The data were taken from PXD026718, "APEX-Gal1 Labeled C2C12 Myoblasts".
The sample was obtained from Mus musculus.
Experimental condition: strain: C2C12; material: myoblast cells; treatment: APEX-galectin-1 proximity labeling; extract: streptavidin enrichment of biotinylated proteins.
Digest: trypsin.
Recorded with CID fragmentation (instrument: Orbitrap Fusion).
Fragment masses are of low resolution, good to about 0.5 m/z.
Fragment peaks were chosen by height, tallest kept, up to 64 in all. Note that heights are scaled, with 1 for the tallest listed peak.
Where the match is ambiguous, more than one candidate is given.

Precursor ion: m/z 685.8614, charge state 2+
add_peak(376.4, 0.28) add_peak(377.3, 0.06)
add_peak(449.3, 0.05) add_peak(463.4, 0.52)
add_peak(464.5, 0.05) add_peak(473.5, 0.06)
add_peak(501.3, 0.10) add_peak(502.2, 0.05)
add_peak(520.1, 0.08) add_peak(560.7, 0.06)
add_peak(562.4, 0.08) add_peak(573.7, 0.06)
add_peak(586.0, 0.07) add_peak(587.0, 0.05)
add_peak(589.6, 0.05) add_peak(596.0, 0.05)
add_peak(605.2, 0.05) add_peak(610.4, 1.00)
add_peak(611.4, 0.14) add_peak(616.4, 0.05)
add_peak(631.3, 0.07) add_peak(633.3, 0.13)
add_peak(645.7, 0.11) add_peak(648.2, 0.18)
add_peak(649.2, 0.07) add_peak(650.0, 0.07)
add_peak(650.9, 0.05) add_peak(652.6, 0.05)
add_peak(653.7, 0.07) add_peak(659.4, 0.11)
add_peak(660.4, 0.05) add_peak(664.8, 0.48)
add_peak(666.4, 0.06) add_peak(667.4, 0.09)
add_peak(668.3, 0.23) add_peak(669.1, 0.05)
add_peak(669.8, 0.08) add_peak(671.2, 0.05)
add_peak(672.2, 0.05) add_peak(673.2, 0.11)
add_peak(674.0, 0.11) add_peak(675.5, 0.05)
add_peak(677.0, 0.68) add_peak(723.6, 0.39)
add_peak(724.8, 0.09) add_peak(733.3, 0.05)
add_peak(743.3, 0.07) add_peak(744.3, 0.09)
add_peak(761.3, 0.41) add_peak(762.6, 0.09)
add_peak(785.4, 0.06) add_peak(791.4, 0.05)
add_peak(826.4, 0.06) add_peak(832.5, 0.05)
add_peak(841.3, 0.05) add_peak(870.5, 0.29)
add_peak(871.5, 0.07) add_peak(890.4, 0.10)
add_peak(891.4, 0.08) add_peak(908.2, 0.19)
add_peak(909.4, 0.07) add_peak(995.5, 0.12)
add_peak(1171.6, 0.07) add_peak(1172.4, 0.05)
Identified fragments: 376.4 y1 +K(+229.16), 463.4 y2 +S, 610.4 y3 +F, 723.6 y4 +I, 870.5 y5 +F, 1171.6 y8 +DGE, 501.3 b5, 648.2 b6 +F, 761.3 b7 +I, 908.2 b8 +F, 995.5 b9 +S, 631.3 b6-NH3, 743.3 b7-H2O, 744.3 b7-NH3, 890.4 b8-H2O, 677.0 parent-H2O^2, 377.3 y1 13C, 464.5 y2 13C, 611.4 y3 13C, 649.2 b6 13C, 724.8 y4 13C, 871.5 y5 13C, 909.4 b8 13C, 1172.4 y8 13C
ID: AQDGEFIFSK(+229.16) 0.99
Molecular formula: C60[13C]4H96N13[15N]O19
Matched intensity: 61%
Bonds covered: 6 of 9
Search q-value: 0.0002
Protein: Prostaglandin F2 receptor negative regulator (Ptgfrn, Q9WV91)
Protein positions: 483-492
Order taken from the database: A1-Q2, D3-E5